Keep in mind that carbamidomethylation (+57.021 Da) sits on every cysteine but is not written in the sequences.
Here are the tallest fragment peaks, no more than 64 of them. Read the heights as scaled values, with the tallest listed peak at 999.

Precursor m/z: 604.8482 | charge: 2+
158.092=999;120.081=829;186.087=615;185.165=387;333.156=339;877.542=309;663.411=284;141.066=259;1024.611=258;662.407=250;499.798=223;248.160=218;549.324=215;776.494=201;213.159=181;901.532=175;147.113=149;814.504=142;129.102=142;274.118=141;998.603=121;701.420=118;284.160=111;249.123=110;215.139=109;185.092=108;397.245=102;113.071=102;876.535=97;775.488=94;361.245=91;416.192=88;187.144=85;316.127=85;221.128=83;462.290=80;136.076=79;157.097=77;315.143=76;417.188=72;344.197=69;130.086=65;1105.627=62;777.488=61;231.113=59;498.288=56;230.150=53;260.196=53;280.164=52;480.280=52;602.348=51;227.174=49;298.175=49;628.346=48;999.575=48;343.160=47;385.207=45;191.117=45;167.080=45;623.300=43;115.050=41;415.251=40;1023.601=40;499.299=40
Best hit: NAFTIISTITK [secure]
Mods: none
Elemental formula: C55H93N13O17
Monoisotopic mass: 1207.6812 Da
Mass error: +0.5 ppm
Intensity explained: 53%
Backbone bonds with an ion: 9 of 10
Protein: Ribosomal protein S7 (H312_01494, A0A059F1P6)
Protein positions: 86-96
Taxon: Anncaliia algerae
Precursor neutral mass: 1207.682 Da
Order not shown by the fragments: N1-A2
Fragment ions: a2 158.092, imm. F 120.081, b2 186.087, b3 333.156, y6 662.407, y2 248.160, y5 549.324, y1 147.113, y1-H2O 129.102, int FT 249.123, int TI 215.139, y8 876.535, y7 775.488, y3 361.245, b4-H2O 416.192, int TI-CO 187.144, b3-NH3 316.127, int FT-CO 221.128, y4 462.290, b3-H2O 315.143, y1-NH3 130.086, int FT-H2O 231.113, y2-H2O 230.150, int II 227.174, y9 1023.601

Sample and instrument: organism=Anncaliia algerae. Spores germinated 2 h at 20 °C; polar tubes sonicated and purified by centrifugation; proteins extracted (total SDS/DTT, SDS, or sequential SDS then DTT), trypsin digested; nano-LC C18, Q Exactive HF-X, data-dependent acquisition, Mascot search. Recorded for this sample: material: purified polar tubes from germinated spores; extract: total extract: 2.5% SDS with 100 mM DTT. Digest: trypsin. Fragmentation by HCD.